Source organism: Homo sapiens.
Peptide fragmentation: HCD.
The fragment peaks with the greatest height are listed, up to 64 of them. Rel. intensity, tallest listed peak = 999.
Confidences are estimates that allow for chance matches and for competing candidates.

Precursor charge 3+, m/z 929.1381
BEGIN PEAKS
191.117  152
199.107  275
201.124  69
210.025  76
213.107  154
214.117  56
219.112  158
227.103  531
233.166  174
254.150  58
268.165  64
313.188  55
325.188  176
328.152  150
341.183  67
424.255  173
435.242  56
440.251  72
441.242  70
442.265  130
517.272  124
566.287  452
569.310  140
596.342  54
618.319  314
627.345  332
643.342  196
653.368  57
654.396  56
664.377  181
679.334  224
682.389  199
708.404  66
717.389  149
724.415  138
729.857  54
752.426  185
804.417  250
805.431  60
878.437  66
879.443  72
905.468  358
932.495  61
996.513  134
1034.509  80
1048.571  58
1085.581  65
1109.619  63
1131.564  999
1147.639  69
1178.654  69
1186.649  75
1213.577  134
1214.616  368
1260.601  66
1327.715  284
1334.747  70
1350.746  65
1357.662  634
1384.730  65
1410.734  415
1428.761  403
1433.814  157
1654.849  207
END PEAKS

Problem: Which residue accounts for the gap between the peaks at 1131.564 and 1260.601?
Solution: Difference 129.037, in line with glutamate (E) (residue mass 129.043).

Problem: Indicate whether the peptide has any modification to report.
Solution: No.

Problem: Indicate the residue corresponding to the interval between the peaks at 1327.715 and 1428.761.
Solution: The residue mass of threonine (T) is 101.048, which matches the gap of 101.046.

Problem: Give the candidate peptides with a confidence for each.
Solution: AFLGALLDHFEITPEPETSVTGDRVA (firm)

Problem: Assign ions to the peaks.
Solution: 517.272 is y5, 618.319 is y6, 717.389 is y7, 804.417 is y8, 905.468 is y9, 1034.509 is y10, 1131.564 is y11, 566.287 is y11++, 1260.601 is y12, 1357.662 is y13, 679.334 is y13++, 729.857 is y14++, 219.112 is b2, 1085.581 is b10, 1214.616 is b11, 1327.715 is b12, 1428.761 is b13, 1654.849 is b15, 1410.734 is b13-H2O, 191.117 is a2, 199.107 is internal TP, 201.124 is internal VT, 227.103 is internal PE, 328.152 is internal TPE